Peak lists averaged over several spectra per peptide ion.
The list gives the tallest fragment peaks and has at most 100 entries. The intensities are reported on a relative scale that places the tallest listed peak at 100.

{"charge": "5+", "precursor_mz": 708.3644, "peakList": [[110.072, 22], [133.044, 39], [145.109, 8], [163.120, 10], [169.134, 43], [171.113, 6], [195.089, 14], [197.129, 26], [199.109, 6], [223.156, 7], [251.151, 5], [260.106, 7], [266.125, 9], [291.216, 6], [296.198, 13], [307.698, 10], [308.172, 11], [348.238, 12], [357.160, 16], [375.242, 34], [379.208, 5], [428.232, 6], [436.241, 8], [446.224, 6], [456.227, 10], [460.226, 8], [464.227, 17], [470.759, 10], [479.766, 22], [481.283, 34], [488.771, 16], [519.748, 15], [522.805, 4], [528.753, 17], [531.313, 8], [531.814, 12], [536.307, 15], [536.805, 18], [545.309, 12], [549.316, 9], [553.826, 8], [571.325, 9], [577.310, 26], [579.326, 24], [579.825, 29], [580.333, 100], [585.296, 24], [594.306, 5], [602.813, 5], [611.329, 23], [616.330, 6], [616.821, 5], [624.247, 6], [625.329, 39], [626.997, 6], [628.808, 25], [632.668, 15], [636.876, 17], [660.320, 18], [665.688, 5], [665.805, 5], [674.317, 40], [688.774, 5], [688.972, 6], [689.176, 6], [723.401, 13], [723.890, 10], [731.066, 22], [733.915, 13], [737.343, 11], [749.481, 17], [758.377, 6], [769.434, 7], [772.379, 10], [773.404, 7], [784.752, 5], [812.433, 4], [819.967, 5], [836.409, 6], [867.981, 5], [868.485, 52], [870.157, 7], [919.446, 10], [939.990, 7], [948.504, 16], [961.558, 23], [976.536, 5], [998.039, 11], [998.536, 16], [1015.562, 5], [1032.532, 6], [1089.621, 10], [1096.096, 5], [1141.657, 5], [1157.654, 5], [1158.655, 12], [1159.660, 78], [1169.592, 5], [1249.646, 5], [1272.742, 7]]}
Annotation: 291.216: y(1), 348.238: y(2), 749.481: y(4), 375.242: y(4)²⁺, 961.558: y(6), 481.283: y(6)²⁺, 1159.660: y(8), 580.333: y(8)²⁺, 1272.742: y(9), 636.876: y(9)²⁺, 733.915: y(11)²⁺, 769.434: y(12)²⁺, 868.485: y(14)²⁺, 579.326: y(14)³⁺, 948.504: y(15)²⁺, 632.668: y(15)³⁺, 998.039: y(16)²⁺, 665.688: y(16)³⁺, 1096.096: y(18)²⁺, 731.066: y(18)³⁺, 594.306: b(8)²⁺, 674.317: b(9)²⁺, 772.379: b(11)²⁺, 522.805: y(7)-H2O²⁺, 1141.657: y(8)-H2O, 571.325: y(8)-H2O²⁺, 939.990: y(15)-NH3²⁺, 307.698: b(3)-H3PO4²⁺, 976.536: b(7)-H3PO4, 488.771: b(7)-H3PO4²⁺, 528.753: b(7)-H2O²⁺, 1089.621: b(8)-H3PO4, 1169.592: b(8)-H2O, 545.309: b(8)-H3PO4²⁺, 585.296: b(8)-H2O²⁺, 1249.646: b(9)-H3PO4, 625.329: b(9)-H3PO4²⁺, 665.805: b(9)-NH3²⁺, 688.774: precursor-H3PO4⁵⁺, 169.134: PV-CO internal, 171.113: PT-CO internal, 195.089: GH internal, 197.129: PV internal, 199.109: PT internal, 223.156: HI-CO internal, 251.151: HI internal, 260.106: VC(cam) internal, 266.125: AGH internal, 296.198: PVV internal, 308.172: GHI internal, 357.160: C(cam)PV internal, 379.208: AGHI internal, 456.227: C(cam)PVV internal, 464.227: PTAGH internal, 577.310: PTAGHI internal, 812.433: PTPDK(itraq4)E internal, 110.072: imm(H), 133.044: imm(C(cam)), 145.109: cleaved tag, 688.972: precursor-H3PO4⁵⁺ isotope, 689.176: precursor-H3PO4⁵⁺ 2nd isotope, 998.536: y(16)²⁺ isotope
Match: (itraq4)-QK(itraq4)S(ph)TSSSLC(cam)PVVC(cam)PTAGHIPTPDK(itraq4)EGK(itraq4)
Match probability: 0.55
Could also be: (itraq4)-QK(itraq4)STS(ph)SSLC(cam)PVVC(cam)PTAGHIPTPDK(itraq4)EGK(itraq4), probability 0.15; (itraq4)-QK(itraq4)STSS(ph)SLC(cam)PVVC(cam)PTAGHIPTPDK(itraq4)EGK(itraq4), probability 0.15; (itraq4)-QK(itraq4)STSSS(ph)LC(cam)PVVC(cam)PTAGHIPTPDK(itraq4)EGK(itraq4), probability 0.10
Same sequence; the site is what is uncertain.
Protein: Guanine nucleotide exchange factor for Rab-3A (Rab3il1, Q8VDV3)
Position in protein: 193-219
Protein's organism: Mus musculus

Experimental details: Sample species: Mus musculus. Fragmentation technique: HCD.